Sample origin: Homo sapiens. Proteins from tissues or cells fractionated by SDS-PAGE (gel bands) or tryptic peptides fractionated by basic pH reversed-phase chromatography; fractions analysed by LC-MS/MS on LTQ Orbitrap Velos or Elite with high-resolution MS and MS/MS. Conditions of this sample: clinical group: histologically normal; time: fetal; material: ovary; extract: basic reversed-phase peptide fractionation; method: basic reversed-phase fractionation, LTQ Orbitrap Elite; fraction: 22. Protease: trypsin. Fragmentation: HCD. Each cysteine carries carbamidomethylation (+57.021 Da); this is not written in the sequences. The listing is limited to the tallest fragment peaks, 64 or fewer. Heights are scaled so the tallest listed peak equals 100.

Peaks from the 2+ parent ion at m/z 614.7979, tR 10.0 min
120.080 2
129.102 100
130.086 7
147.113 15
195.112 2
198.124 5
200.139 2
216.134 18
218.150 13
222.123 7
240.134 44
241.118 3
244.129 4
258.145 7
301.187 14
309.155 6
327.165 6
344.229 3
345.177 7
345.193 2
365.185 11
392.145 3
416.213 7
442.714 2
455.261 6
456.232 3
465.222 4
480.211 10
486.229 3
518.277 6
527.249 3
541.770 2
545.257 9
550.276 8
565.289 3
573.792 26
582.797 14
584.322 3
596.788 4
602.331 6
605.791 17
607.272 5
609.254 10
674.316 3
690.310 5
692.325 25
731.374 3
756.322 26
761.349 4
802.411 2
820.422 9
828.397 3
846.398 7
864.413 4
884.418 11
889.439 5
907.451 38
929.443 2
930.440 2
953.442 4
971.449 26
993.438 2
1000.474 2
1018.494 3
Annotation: imm. F = 120.08; y1-H2O = 129.10; y1-NH3 = 130.09; y1 = 147.11; KS-H2O internal = 198.12; y2-H2O = 200.14; KS internal = 216.13; y2 = 218.15; b2-H2O = 240.13; b2-NH3 = 241.12; b2 = 258.15; y3-CH4SO = 301.19; b3-H2O = 327.17; KSK internal = 344.23; b3 = 345.18; y3 = 365.19; FED internal = 392.15; y4-CH4SO = 416.21; y7^2 = 442.71; b4-H2O = 455.26; y4 = 480.21; y8^2 = 486.23; y9-CH4SO^2 = 518.28; y5-CH4SO = 545.26; y9^2 = 550.28; parent-CH4SO^2 = 582.80; b5-H2O = 602.33; parent-H2O^2 = 605.79; y5 = 609.25; y6-CH4SO = 692.33; b6-H2O = 731.37; y6 = 756.32; y7-CH4SO = 820.42; b7-H2O = 846.40; b7 = 864.41; y7 = 884.42; y8-CH4SO = 907.45; y8-H2O = 953.44; y8 = 971.45; b8-H2O = 993.44
Assignment: EKSKFEDM(ox)AK
Posterior probability: 0.99
Other candidates: none
PTMs: oxidation on M8
Molecular formula: C52H85N13O19S
Monoisotopic mass: 1227.5805 Da
Precursor mass error: +0.6 ppm
Matched intensity: 83%
Cleavages seen: 9 of 9
Organism: Homo sapiens
Measured neutral mass: 1227.581 Da